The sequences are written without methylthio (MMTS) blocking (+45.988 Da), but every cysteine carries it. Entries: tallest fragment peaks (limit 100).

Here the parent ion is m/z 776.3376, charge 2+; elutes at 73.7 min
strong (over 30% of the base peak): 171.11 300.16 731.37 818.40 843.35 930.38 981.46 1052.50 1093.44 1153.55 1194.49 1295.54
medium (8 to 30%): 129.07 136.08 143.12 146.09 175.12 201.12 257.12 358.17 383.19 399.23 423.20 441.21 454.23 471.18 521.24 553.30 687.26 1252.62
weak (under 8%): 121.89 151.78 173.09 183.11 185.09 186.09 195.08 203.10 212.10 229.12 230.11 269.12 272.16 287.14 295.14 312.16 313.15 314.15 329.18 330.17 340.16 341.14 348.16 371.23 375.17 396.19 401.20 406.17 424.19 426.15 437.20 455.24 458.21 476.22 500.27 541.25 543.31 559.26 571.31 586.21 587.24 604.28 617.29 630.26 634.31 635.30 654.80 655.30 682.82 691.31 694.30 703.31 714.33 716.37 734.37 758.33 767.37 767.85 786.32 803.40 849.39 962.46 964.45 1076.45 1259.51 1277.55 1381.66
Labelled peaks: y1 +R 175.12 | y3 +CF 471.18 | y4 +D 586.21 | y5 +T 687.26 | y6 +V 786.32 | y7 +G 843.35 | y8 +S 930.38 | y9 +Y 1093.44 | y10 +T 1194.49 | y11 +T 1295.54 | b2 +AG 129.07 | b3 +Q 257.12 | b4 +T 358.17 | y12-H2O^2 703.31 | b4-H2O 340.16 | b4-NH3 341.14 | b5-H2O 441.21 | b6-H2O 604.28 | b7-H2O 691.31 | int GQT-H2O 269.12 | int GQT 287.14 | imm Y 136.08
Peptide candidates:
1. AGQTTYSGVTDCFR: very strong
Modified residues: only the fixed ones
Elemental formula: C64H98N18O23S2
Monoisotopic mass: 1550.6494 Da
Precursor mass error: +7.3 ppm
Share of listed intensity explained: 36%
Bonds covered: 11 of 13
From protein: Electrogenic aspartate/glutamate antiporter SLC25A13, mitochondrial (Slc25a13, F1LZW6)
Position in protein: 555-568

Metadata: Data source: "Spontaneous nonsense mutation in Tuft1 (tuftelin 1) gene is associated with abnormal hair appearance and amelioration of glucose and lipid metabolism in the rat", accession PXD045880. Taxon: Rattus norvegicus. Digestion of the proteins employed trypsin. The peptide ions were fragmented by HCD; the mass spectrometer was Orbitrap Exploris 480.